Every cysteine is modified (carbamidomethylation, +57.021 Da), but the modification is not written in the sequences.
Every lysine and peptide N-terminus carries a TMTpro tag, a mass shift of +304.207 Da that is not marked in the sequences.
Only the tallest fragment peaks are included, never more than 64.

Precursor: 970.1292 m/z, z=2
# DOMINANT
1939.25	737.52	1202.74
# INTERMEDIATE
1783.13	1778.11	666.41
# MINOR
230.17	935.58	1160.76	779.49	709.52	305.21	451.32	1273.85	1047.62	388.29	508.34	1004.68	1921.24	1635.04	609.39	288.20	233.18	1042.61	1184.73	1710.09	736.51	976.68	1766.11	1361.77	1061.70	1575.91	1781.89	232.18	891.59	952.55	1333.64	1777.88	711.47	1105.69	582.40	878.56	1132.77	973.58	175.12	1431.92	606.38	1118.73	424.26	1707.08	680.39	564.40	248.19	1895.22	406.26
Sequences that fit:
  KPGIGVIGTGK, 0.99
Formula: C70[13C]21H158N16[15N]6O22
Monoisotopic mass: 1938.2448 Da
Error: -0.5 ppm
Bond coverage: 10 of 10
Species: Python bivittatus
Stretches of unproven order: none
Assigned peaks:
1939.25  precursor
737.52  b1
1202.74  y10
666.41  y4
935.58  y7
1160.76  b6
779.49  y5
709.52  a1
305.21  whole tag
451.32  y1
1273.85  b7
508.34  y2
1004.68  b4
609.39  y3
1184.73  y10-H2O
976.68  a4
1061.70  b5
891.59  b3
1105.69  y9
878.56  y6
1132.77  a6
1431.92  b9
424.26  int PGIGV

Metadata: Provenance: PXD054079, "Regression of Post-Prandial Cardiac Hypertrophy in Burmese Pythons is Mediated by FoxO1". Sample origin: Python bivittatus. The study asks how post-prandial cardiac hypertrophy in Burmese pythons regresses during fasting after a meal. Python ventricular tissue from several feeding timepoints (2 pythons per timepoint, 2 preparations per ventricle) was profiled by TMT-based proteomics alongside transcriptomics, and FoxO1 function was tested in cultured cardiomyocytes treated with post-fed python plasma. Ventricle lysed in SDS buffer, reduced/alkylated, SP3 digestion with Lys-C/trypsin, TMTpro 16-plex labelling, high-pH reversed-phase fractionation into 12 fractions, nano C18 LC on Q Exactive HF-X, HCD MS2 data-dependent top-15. Experimental condition: material: heart ventricle tissue; mixed: pooled feeding timepoints (TMT multiplex). Protease used: trypsin. The measurements were made on Q Exactive HF-X. The software merged each recognised isotope cluster into one peak at charge 1.